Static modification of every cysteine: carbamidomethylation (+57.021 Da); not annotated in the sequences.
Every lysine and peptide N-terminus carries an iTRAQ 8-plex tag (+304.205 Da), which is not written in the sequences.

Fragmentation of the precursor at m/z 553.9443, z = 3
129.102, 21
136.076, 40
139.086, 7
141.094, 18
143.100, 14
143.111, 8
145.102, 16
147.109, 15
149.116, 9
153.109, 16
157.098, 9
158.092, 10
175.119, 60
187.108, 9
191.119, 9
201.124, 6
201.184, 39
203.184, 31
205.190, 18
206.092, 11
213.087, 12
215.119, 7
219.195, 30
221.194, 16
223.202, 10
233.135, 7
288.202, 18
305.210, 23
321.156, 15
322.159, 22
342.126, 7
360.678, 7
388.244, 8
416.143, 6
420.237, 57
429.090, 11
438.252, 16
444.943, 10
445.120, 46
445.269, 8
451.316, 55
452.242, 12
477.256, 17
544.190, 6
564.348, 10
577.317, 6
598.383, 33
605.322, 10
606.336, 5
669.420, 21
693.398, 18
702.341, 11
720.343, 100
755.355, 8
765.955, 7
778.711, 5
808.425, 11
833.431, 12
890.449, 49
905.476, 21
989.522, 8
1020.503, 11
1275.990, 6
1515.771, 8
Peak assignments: 175.119 y1 +R, 288.202 y2 +L, 564.348 y4 +YL, 693.398 y5 +E, 808.425 y6 +D, 905.476 y7 +P, 1020.503 y8 +D, 452.242 b1 +M(+15.99), 755.355 b4 +TSD, 158.092 y1-17, 136.076 immonium Y, 305.210 whole tag
Peptide: M(+15.99)TSDPDEYLLR (99%)
PTMs: oxidation on M1; Theoretical neutral mass: 1658.8128 Da; Share of listed intensity explained: 21%; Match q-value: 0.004; Protein: Zinc finger CCCH-type antiviral protein 1 (Zc3hav1, Q8K3Y6); Neutral mass: 1658.811 Da

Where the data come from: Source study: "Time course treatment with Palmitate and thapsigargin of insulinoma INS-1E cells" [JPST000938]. The sample material stems from Rattus rattus. Experimental condition: material: INS-1E insulinoma cells; strain: INS-1E. Proteolytic enzyme: trypsin. The instrument in this experiment was LTQ Orbitrap Velos; ions were fragmented by HCD.